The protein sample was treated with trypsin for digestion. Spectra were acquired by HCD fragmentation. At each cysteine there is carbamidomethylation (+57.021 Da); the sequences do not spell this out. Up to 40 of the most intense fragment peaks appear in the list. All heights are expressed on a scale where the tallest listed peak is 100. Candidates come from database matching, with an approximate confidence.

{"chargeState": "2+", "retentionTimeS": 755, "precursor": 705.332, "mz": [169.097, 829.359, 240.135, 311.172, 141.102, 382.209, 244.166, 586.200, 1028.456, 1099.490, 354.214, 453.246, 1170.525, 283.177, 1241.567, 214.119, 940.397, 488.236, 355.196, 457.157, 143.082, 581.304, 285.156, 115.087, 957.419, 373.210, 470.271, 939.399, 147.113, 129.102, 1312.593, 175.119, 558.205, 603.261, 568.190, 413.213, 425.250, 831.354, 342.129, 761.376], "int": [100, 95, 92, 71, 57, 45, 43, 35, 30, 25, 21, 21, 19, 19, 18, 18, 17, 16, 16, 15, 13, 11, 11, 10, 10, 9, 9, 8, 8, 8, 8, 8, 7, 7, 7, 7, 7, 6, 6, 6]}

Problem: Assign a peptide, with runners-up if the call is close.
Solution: PAAAAAQPEDDEPK (very high, 99%)

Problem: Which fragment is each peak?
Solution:
internal AA-CO 115.09
y(1)-H2O 129.10
a(2) 141.10
internal AA 143.08
y(1) 147.11
b(2) 169.10
internal AAA 214.12
b(3) 240.14
y(2) 244.17
a(4) 283.18
internal AAAA 285.16
b(4) 311.17
internal PED 342.13
a(5) 354.21
y(3)-H2O 355.20
y(3) 373.21
b(5) 382.21
a(6) 425.25
b(6) 453.25
internal PEDD 457.16
y(4) 488.24
b(7) 581.30
internal PEDDE 586.20
y(5) 603.26
y(7) 829.36
y(8)-H2O 939.40
y(8)-NH3 940.40
y(8) 957.42
y(9) 1028.46
y(10) 1099.49
y(11) 1170.53
y(12) 1241.57
y(13) 1312.59